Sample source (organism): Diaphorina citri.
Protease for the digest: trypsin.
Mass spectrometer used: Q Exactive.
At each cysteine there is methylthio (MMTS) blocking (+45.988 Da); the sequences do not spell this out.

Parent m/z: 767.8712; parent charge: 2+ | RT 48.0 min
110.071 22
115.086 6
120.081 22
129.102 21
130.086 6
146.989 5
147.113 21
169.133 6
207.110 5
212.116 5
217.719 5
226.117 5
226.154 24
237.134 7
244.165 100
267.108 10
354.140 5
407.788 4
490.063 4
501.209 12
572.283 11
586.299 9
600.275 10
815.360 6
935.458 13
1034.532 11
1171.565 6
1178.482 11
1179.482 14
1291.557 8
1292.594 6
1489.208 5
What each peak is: 147.113: y1 | 244.165: y2 | 935.458: y8 | 1034.532: y9 | 586.299: y10 2+ | 501.209: b4 | 600.275: b5 | 1178.482: b10 | 1291.557: b11 | 129.102: y1-H2O | 130.086: y1-NH3 | 226.154: y2-H2O | 207.110: a2 | 572.283: a5 | 237.134: int. HV | 267.108: int. EH | 354.140: int. SEH | 110.071: imm H | 120.081: imm F | 1179.482: b10 M+1
Sequence: FSEHVNEMFGLPK 99%
Mods: none | Calculated mass: 1533.7286 Da | Error: -0.5 ppm | Bond coverage: 6 of 12 | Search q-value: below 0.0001 | Source protein: Uncharacterized protein LOC108252078 (LOC108252078, A0A1S4E8J2) | Taxon: Diaphorina citri | Precursor neutral mass: 1533.728 Da | Stretches of unproven order: F1-E3, N6-G10